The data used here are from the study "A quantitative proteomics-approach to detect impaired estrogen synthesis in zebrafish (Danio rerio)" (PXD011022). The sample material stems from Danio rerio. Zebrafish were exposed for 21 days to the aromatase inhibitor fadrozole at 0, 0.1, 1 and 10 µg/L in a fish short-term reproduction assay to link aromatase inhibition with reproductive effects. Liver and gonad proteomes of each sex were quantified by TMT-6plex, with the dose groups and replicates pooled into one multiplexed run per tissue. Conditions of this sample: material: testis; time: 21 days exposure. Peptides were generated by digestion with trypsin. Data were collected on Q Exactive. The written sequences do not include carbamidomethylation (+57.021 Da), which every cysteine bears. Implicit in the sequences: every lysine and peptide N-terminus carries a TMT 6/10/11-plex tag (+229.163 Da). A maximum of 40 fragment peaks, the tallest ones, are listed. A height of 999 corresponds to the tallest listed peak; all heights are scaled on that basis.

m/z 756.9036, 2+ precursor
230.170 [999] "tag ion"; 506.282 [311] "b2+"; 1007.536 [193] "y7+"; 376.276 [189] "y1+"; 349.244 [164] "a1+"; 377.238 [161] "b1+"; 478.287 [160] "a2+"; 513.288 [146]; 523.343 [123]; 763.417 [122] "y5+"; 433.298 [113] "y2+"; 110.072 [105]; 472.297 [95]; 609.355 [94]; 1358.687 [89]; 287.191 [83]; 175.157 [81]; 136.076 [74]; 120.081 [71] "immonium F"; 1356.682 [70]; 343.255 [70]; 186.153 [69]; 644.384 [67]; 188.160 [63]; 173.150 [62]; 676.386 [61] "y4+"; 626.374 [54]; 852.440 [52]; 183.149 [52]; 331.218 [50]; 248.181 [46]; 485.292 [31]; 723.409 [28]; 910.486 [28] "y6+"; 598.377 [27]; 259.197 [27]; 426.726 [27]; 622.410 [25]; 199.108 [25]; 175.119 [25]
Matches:
- FEPFSNEGK, 99%
Formula: C64[13C]8H107N13[15N]2O20
Monoisotopic mass: 1511.8026 Da
Precursor error: -6.6 ppm
Explained intensity: 59%
Backbone bonds with an ion: 7 of 8
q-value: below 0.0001
Protein's organism: Danio rerio
Precursor neutral mass: 1511.793 Da